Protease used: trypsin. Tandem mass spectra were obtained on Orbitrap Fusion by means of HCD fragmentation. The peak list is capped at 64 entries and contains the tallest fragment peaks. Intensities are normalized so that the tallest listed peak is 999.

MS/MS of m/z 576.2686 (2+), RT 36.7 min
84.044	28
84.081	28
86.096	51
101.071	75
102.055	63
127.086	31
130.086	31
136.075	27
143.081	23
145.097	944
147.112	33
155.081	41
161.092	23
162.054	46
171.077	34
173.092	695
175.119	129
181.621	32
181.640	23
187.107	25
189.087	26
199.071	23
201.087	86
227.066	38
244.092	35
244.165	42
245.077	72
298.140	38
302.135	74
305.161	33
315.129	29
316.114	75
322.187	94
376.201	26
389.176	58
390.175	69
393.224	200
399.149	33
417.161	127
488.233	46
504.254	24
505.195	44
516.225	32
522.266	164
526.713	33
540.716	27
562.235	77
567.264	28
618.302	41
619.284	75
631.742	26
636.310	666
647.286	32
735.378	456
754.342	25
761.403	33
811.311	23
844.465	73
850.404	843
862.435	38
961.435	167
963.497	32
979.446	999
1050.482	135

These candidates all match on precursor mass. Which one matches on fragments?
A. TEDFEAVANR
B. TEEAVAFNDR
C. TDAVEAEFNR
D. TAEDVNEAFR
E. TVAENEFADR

D = TAEDVNEAFR.

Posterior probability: 99%
Fragment annotation: y8 979.446 | a2 145.097 | y7 850.404 | b2 173.092 | y5 636.310 | y6 735.378 | y3 393.224 | y8-H2O 961.435 | y4 522.266 | y9 1050.482 | y1 175.119 | b4 417.161 | y2 322.187 | internal AE 201.087 | y5-NH3 619.284 | internal AED 316.114 | b3 302.135 | internal ED 245.077 | immonium E 102.055 | a5 488.233 | b2-H2O 155.081 | y5-H2O 618.302 | internal ED-H2O 227.066 | internal NE 244.092 | y2-NH3 305.161 | b4-H2O 399.149 | b5 516.225 | internal NEA 315.129 | immonium E-H2O 84.044 | precursor-H2O^2 567.264 | y3-NH3 376.201 | y4-H2O 504.254